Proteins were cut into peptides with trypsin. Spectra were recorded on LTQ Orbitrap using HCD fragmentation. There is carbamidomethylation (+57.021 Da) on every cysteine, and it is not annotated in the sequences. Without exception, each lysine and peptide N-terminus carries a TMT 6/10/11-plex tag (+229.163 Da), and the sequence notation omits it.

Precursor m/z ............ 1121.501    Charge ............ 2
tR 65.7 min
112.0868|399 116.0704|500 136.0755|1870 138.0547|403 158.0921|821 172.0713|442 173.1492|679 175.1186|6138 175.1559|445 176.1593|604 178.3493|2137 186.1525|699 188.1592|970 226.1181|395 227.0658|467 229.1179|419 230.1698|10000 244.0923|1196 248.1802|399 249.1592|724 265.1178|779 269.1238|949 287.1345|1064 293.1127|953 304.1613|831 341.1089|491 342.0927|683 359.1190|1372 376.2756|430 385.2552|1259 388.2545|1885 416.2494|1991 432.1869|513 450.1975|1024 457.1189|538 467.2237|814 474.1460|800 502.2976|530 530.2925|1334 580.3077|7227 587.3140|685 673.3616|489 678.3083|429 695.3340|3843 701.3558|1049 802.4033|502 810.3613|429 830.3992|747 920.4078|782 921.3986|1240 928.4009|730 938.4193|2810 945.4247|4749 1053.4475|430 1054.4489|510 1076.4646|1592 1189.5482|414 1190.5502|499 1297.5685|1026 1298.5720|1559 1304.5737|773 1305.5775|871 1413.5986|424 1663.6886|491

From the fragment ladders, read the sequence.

From precursor m/z 1121.501 and charge 2+, the neutral mass comes to 2240.987 Da.

Beginning at water plus a proton (19.018), read the y ions from the C-terminus:
y1 175.1186: +156.1008 = R
y2 304.1613: +129.0427 = E
y3 467.2237: +163.0624 = Y
y4 580.3077: +113.0840 = L/I
y5 695.3340: +115.0263 = D
y6 810.3613: +115.0273 = D
y7 938.4193: +128.0580 = Q
y8 1053.4475: +115.0282 = D
y10 1297.5685: +244.1210 = a gap that could be F + P, or L/I + M
Last y ion to MH+: 944.43 = a gap (residues unknown)

b-ion series, N-terminus onward, starting at 1.007 (a proton):
b1 416.2494: +415.2421 = W with the terminal +229.16
b2 530.2925: +114.0431 = N
b3 587.3140: +57.0215 = G
b4 701.3558: +114.0418 = N
b5 830.3992: +129.0434 = E
b6 945.4247: +115.0255 = D
b7 1076.4646: +131.0399 = M
b8 1189.5482: +113.0836 = L/I
b9 1304.5737: +115.0255 = D

With a calculated mass of 2240.985 Da, WNGNEDMIDQDDLYER is the matched peptide. The ladders do not distinguish L from I.

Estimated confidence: 0.99
Peak annotations:
y1 +R 175.1186
y2 +E 304.1613
y3 +Y 467.2237
y4 +L 580.3077
y5 +D 695.3340
y6 +D 810.3613
y7 +Q 938.4193
y8 +D 1053.4475
y10 +MI 1297.5685
b1 +W 416.2494
b2 +N 530.2925
b3 +G 587.3140
b4 +N 701.3558
b5 +E 830.3992
b6 +D 945.4247
b7 +M 1076.4646
b8 +I 1189.5482
b9 +D 1304.5737
y1-NH3 158.0921
y2-NH3 287.1345
y3-NH3 450.1975
y5-NH3 678.3083
y7-H2O 920.4078
y7-NH3 921.3986
b6-NH3 928.4009
a1 388.2545
a2 502.2976
a4 673.3616
a5 802.4033
internal NG 172.0713
internal ID 229.1179
internal NE 244.0923
internal YE-CO 265.1178
internal YE 293.1127
internal NED-H2O 341.1089
internal NED 359.1190
internal DQDD 474.1460
imm(R-NH3) 112.0868
imm(Y) 136.0755
tag ion 230.1698
y8 13C 1054.4489
b8 13C 1190.5502
y10 13C 1298.5720
b9 13C 1305.5775